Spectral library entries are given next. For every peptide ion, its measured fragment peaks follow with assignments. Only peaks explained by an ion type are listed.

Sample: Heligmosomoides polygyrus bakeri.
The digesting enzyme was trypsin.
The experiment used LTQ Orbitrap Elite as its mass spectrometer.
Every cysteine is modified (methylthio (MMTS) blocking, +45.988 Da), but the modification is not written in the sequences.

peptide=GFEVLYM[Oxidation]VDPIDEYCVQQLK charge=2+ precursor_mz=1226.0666
136.075 4 imm. Y
177.102 11 a2
205.097 22 b2
247.111 4 int M[Oxidation]V
260.196 6 y2
311.106 11 int YM[Oxidation]
334.140 54 b3
342.202 3 int EVL
362.137 6 int M[Oxidation]VD
405.213 9 a4
410.174 5 int YM[Oxidation]V
424.190 11 int LYM[Oxidation]
433.209 47 b4
499.289 5 y4-NH3
516.310 17 y4
518.294 11 a5
523.258 9 int VLYM[Oxidation]
525.202 12 int YM[Oxidation]VD
546.293 19 b5
615.386 7 y5
681.364 7 a6
709.356 18 b6
764.380 16 y6
792.391 10 b7-CH4SO
856.393 18 b7
891.457 6 b8-CH4SO
927.447 13 y7
955.458 11 b8
1006.485 5 b9-CH4SO
1056.488 15 y8
1171.513 19 y9
1284.593 4 y10
1363.638 4 y11-H2O
1381.649 100 y11
1496.677 66 y12
1595.744 32 y13
1678.783 7 y14-CH4SO
1742.781 16 y14
1841.838 6 y15-CH4SO
1905.846 13 y15
Conf.: 0.99

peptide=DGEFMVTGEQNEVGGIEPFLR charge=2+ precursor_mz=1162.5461
120.080 5 imm. F
173.055 5 b2
175.118 15 y1
251.121 4 int FM-CO
274.103 3 a3
277.118 5 int EF
279.116 10 int FM
284.088 3 b3-H2O
302.098 47 b3
332.163 4 int MVT
334.139 10 int GEF
378.185 5 int FMV
421.171 8 a4
431.155 7 b4-H2O
435.271 3 y3
449.167 50 b4
465.181 4 int GEFM
532.320 100 y4
552.214 10 a5
562.198 10 b5-H2O
580.208 52 b5
651.281 9 a6
679.275 30 b6
762.313 8 b7-H2O
774.453 6 y6
780.323 18 b7
819.339 5 b8-H2O
823.413 4 y15++
831.473 22 y7
837.343 6 b8
888.495 94 y8
948.379 4 b9-H2O
966.386 11 b9
987.564 35 y9
1094.449 5 b10
1116.608 17 y10
1153.538 6 prec-H2O++
1230.648 33 y11
1337.530 10 b12
1341.682 7 y12-NH3
1358.706 34 y12
1419.584 4 b13-NH3
1436.594 5 b13
1487.750 15 y13
1526.746 6 y14-H2O
1544.770 69 y14
1627.796 9 y15-H2O
1645.817 90 y15
1744.884 24 y16
1875.916 6 y17
Conf.: 0.99

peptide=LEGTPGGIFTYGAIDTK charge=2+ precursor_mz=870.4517
120.080 4 imm. F
129.101 6 y1-H2O
136.075 4 imm. Y
147.112 5 y1
155.081 3 int PG
159.078 6 int GT
212.104 5 int PGG
215.138 18 a2
243.134 36 b2
248.160 13 y2
300.155 18 b3
325.187 10 int PGGI
363.187 10 y3
373.208 11 a4
383.192 11 b4-H2O
401.203 21 b4
472.255 4 int PGGIF
476.269 4 y4
604.330 12 y6
670.348 78 y13++
707.370 3 b8-H2O
720.870 7 y14++
725.388 4 b8
740.377 7 y15-H2O++
767.393 11 y7
1015.508 31 y9
1128.591 7 y10
1185.609 9 y11
1193.578 4 b12
1242.636 15 y12
1321.670 4 y13-H2O
1339.686 100 y13
1497.759 8 y15
Conf.: 0.90

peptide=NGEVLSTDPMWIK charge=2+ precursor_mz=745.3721
102.054 9 imm. E
129.101 18 y1-H2O
144.076 3 a2
147.112 8 y1
172.071 43 b2
201.122 4 int LS
260.197 8 y2
273.119 4 a3
284.088 11 b3-NH3
286.141 7 int GEV
301.114 100 b3
372.188 4 a4
383.156 8 b4-NH3
400.183 31 b4
415.180 5 int PMW
446.277 9 y3
496.241 3 b5-NH3
513.267 4 b5
577.315 2 y4
600.299 2 b6
674.370 49 y5
789.402 7 y6
890.445 14 y7
977.477 54 y8
1072.557 2 y9-H2O
1090.561 54 y9
1189.629 27 y10
1318.677 2 y11
Conf.: 0.99